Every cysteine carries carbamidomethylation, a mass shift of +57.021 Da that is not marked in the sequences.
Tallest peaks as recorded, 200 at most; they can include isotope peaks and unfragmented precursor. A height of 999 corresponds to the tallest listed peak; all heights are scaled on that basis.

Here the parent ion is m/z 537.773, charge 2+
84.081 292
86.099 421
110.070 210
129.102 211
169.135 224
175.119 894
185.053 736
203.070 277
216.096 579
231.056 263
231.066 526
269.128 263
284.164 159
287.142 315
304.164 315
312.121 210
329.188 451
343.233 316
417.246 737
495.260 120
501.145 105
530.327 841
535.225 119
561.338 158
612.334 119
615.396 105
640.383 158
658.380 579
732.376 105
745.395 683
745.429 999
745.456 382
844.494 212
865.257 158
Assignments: 175.119 (y1) | 304.164 (y2) | 417.246 (y3) | 530.327 (y4) | 658.380 (y5) | 745.429 (y6) | 844.494 (y7) | 231.066 (b2) | 640.383 (y5-18) | 312.121 (b3-18) | 203.070 (a2) | 216.096 (int SQ) | 86.099 (imm. L/I)
Candidate: DDVSQIIER [high]
Mods: none | Explained intensity: 55% | Bonds covered: 7 of 8 | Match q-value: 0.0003 | From protein: Uncharacterized lipoprotein YgdR (ygdR, P65296) | Species: Escherichia coli

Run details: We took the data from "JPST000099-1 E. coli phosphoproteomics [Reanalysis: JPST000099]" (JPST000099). The sample is from Escherichia coli. Sample details: extract: phosphopeptide enrichment. The peptides result from digestion with trypsin. Source instrument: TripleTOF 5600.